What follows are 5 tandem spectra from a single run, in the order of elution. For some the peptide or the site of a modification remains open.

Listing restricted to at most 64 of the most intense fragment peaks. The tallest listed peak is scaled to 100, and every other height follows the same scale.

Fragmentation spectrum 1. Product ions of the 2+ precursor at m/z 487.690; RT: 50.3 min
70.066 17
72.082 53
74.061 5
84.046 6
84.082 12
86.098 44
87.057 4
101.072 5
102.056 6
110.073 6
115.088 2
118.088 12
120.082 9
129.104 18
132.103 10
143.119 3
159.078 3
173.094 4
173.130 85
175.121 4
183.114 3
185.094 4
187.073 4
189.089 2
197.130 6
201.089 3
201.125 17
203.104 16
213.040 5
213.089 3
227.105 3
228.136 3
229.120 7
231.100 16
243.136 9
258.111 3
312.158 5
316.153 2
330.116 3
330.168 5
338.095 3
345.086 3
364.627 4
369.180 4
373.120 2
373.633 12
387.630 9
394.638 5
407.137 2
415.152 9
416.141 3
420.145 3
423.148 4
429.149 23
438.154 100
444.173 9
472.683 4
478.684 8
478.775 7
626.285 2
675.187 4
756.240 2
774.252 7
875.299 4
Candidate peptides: none found
Neutral mass: 973.365 Da

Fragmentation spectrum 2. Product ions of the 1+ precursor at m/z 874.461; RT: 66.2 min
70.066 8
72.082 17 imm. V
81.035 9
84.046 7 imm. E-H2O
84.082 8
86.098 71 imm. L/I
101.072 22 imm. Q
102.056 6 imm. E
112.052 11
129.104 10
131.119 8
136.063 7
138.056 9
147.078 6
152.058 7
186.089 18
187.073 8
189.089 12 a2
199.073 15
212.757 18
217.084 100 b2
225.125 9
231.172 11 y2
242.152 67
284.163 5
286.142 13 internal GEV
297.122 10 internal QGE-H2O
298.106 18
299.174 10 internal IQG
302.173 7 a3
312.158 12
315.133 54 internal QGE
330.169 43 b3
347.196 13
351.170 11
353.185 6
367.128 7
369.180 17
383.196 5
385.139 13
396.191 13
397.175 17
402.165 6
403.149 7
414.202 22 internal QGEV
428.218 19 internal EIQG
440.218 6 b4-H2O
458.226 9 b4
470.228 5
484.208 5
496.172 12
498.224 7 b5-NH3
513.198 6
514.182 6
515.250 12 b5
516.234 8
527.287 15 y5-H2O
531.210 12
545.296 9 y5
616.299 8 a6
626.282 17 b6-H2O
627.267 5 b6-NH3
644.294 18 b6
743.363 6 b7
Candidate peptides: {"SEIQGEVL": "85%", "SELEGQVL": "10%"}
Another sequence also explains some of the peaks.
Theoretical neutral mass: 873.4444 Da
Neutral mass: 873.454 Da
Stretches of unproven order: S1-E2

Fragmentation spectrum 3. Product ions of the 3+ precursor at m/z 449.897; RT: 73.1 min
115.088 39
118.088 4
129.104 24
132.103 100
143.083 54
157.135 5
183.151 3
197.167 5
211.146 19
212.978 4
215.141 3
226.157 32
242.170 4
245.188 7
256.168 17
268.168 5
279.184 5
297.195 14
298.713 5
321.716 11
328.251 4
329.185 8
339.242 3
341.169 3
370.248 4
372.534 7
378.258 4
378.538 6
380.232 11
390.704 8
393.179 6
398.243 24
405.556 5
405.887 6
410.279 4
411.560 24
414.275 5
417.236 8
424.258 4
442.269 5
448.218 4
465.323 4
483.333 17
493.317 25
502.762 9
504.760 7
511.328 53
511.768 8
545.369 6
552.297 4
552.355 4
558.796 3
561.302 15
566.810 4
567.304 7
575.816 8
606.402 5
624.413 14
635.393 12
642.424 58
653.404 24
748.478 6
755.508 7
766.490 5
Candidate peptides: not identified
Neutral mass: 1346.669 Da

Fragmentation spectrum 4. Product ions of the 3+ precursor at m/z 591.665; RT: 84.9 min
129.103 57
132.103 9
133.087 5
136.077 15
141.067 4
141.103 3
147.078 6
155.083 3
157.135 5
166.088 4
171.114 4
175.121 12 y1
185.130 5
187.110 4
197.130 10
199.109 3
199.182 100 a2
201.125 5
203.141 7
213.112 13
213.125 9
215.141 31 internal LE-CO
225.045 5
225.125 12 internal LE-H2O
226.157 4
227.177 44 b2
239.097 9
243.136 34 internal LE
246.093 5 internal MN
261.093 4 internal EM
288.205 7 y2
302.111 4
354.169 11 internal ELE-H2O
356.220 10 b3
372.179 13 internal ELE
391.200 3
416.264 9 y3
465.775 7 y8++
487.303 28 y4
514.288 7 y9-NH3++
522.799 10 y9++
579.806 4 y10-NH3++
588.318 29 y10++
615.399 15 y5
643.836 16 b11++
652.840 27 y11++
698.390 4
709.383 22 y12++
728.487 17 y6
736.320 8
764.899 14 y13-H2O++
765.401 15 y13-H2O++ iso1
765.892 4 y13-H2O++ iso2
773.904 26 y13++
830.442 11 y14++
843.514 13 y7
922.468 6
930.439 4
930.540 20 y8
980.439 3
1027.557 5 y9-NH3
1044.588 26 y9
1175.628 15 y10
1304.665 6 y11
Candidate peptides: {"LLELEMNSDLKAQLR": "99%"}
Theoretical neutral mass: 1771.9502 Da
Neutral mass: 1771.973 Da
Stretches of unproven order: none

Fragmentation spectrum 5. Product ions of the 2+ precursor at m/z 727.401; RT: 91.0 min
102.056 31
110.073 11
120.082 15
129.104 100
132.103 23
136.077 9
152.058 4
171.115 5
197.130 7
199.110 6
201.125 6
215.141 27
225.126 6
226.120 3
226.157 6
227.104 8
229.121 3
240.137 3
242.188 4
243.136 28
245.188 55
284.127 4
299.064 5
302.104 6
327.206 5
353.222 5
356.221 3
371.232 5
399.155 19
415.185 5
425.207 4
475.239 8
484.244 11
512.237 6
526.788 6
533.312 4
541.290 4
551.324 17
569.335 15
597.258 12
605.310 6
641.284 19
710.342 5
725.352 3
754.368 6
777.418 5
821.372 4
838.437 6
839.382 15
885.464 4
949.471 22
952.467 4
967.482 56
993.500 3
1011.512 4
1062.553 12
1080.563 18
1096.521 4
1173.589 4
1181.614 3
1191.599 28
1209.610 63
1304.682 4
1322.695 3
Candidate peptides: unidentified
Neutral mass: 1452.787 Da

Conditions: This sample is of Homo sapiens origin. Recorded for this sample: strain: HAP1; material: cultured cells; extract: HLA class I immunopeptides (W6/32 immunoprecipitation). There was no protease digestion in this experiment. Measured on Q Exactive HF (HCD).